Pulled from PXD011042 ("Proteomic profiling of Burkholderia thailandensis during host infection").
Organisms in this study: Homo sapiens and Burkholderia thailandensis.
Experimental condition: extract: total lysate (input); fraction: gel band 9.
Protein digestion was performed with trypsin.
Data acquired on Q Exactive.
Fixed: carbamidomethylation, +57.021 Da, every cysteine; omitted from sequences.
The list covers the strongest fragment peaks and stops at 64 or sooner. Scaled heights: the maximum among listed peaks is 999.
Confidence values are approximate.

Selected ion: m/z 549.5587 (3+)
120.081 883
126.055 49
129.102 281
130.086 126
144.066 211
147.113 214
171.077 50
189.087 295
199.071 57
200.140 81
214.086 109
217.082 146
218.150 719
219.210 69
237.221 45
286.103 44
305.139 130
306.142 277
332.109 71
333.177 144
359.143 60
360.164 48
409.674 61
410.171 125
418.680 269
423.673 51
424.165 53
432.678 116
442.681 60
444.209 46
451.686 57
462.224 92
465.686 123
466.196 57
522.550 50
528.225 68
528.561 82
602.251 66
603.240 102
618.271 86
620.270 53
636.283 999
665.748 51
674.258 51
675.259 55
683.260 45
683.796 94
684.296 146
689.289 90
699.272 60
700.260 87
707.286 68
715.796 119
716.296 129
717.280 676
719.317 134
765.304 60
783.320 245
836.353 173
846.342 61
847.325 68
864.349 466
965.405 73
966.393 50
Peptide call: DTDRDNFM(ox)SSEDAK
Match confidence: firm, 99%
Molecular formula: C64H99N19O30S | Theoretical neutral mass: 1645.6526 Da | Precursor error: +1.0 ppm | Share of listed intensity explained: 77% | Bond coverage: 10 of 13 | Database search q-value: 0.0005
What each peak is:
120.081 → immonium F
129.102 → y1-18
130.086 → y1-17
147.113 → y1
189.087 → a2
199.071 → b2-18
200.140 → y2-18
217.082 → b2
218.150 → y2
332.109 → b3
333.177 → y3
359.143 → b6^2+
423.673 → b7-18^2+
424.165 → b7-17^2+
432.678 → b7^2+
444.209 → y4-18
462.224 → y4
528.225 → precursor-64^3+
528.561 → precursor-64^3+ iso1
603.240 → b5
618.271 → y6-18
636.283 → y6
683.796 → y12-64^2+
684.296 → y12-64^2+ iso1
689.289 → a6
699.272 → b6-18
700.260 → b6-17
707.286 → y12-17^2+
715.796 → y12^2+
716.296 → y12^2+ iso1
717.280 → b6
719.317 → y7-64
765.304 → y7-18
783.320 → y7
836.353 → a7
846.342 → b7-18
847.325 → b7-17
864.349 → b7